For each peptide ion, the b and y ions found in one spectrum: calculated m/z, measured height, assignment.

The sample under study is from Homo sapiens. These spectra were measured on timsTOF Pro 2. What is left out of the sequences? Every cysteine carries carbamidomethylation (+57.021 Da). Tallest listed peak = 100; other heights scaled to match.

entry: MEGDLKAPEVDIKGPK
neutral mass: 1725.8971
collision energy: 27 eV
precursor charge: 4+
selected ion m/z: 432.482
m/z (Th)|Int.|annotation
271.687|65.8|y5²⁺
301.187|100.0|y3
429.282|51.3|y4
491.782|44.7|y9²⁺
542.366|13.2|y5
546.223|31.6|b5
657.393|42.1|y6
756.461|73.7|y7
885.504|42.1|y8
971.450|17.1|b9
982.557|13.2|y9

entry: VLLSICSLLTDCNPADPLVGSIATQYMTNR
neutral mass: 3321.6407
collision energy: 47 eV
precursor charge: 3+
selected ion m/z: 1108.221
m/z (Th)|Int.|annotation
289.162|16.2|y2
326.244|38.2|b3
390.210|67.6|y3
521.250|14.7|y4
670.835|94.1|y12²⁺
684.313|82.4|y5
812.372|66.2|y6
913.420|100.0|y7
984.457|75.0|y8
1100.638|16.2|b10
1215.665|36.8|b11
1241.594|14.7|y11
1550.800|14.7|y14

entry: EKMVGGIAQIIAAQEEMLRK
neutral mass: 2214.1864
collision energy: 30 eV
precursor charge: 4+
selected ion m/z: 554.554
m/z (Th)|Int.|annotation
303.214|100.0|y2
389.185|31.8|b3
467.245|56.8|y7²⁺
488.254|52.3|b4
502.763|70.5|y8²⁺
538.282|26.1|y9²⁺
545.275|11.4|b5
676.381|29.5|y5
805.424|44.3|y6
1004.519|11.4|y8

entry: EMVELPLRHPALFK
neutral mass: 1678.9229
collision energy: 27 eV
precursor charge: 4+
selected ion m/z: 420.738
m/z (Th)|Int.|annotation
294.181|85.9|y2
407.265|100.0|y3
434.761|100.0|y7²⁺
478.302|23.5|y4
539.830|44.7|y9²⁺
575.355|48.2|y5
868.515|31.8|y7
981.599|31.8|y8
1078.652|40.0|y9

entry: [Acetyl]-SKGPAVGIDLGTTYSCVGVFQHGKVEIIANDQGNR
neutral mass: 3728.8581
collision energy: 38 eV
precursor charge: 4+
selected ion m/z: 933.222
m/z (Th)|Int.|annotation
434.232|44.2|b9²⁺
444.220|45.8|y8²⁺
474.242|23.3|y4
483.256|38.3|b5
519.285|23.3|b11²⁺
569.809|40.0|b12²⁺
582.325|100.0|b6
589.269|19.2|y5
614.818|9.2|y11²⁺
620.333|56.7|b13²⁺
639.346|50.0|b7
678.865|45.0|y12²⁺
701.864|44.2|b14²⁺
703.312|54.2|y6
707.376|34.2|y13²⁺
745.380|19.2|b15²⁺
752.430|50.8|b8
774.349|55.0|y7
867.457|50.8|b9
887.433|27.5|y8
913.469|35.0|y16²⁺
963.003|60.0|y17²⁺
980.541|18.3|b10
991.514|48.3|y18²⁺
1000.517|11.7|y9
1026.509|11.7|b20²⁺
1037.563|20.0|b11
1041.048|67.5|y19²⁺
1121.063|50.8|y20²⁺
1129.560|40.8|y10
1138.610|69.2|b12
1164.579|85.0|y21²⁺
1187.578|17.5|b23²⁺
1228.628|32.5|y11
1239.658|29.2|b13
1296.635|50.8|y23²⁺
1347.159|35.0|y24²⁺
1365.681|17.5|b26²⁺
1402.721|8.3|b14

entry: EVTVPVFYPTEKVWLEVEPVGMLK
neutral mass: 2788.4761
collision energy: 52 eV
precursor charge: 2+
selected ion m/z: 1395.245
m/z (Th)|Int.|annotation
429.234|17.5|b4
448.259|19.3|y4
625.356|61.4|b6
644.380|100.0|y6
872.491|40.4|y8
1001.534|49.1|y9

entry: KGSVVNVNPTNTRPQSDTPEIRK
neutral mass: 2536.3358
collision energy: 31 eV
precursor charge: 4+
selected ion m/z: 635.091
m/z (Th)|Int.|annotation
372.224|65.7|b4
471.293|38.8|b5
545.341|14.9|y4
585.336|62.7|b6
642.393|65.7|y5
684.404|100.0|b7
714.384|86.6|y12²⁺
743.441|19.4|y6
771.405|80.6|y13²⁺
796.929|98.5|b15²⁺
798.447|64.2|b8
821.929|50.7|y14²⁺
870.455|37.3|y15²⁺
927.477|64.2|y16²⁺
1073.559|71.6|y9

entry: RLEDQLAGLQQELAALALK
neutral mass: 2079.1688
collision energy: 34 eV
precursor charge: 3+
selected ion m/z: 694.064
m/z (Th)|Int.|annotation
260.197|27.3|y2
331.234|69.3|y3
378.206|69.3|b6²⁺
413.725|81.8|b7²⁺
442.235|63.6|b8²⁺
444.318|100.0|y4
514.262|30.7|b4
515.355|23.9|y5
586.392|86.4|y6
626.836|46.6|b11²⁺
642.321|11.4|b5
691.357|35.2|b12²⁺
699.476|79.5|y7
719.935|42.0|y14²⁺
747.899|45.5|b13²⁺
755.405|38.6|b6
826.442|31.8|b7
828.519|26.1|y8
883.463|68.2|b8
956.578|28.4|y9
967.539|12.5|b18²⁺
996.547|90.9|b9
1084.636|26.1|y10
1124.606|37.5|b10
1254.742|37.5|y12

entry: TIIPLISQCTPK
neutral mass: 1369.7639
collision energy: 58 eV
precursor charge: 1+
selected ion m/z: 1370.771
m/z (Th)|Int.|annotation
328.223|24.3|b3
345.213|43.7|y3
505.244|48.5|y4
538.360|23.3|b5
633.302|44.7|y5
651.444|9.7|b6
720.334|100.0|y6
738.476|12.6|b7
833.419|28.1|y7
1026.565|25.2|b9
1043.555|27.2|y9
1127.613|29.1|b10
1156.639|37.9|y10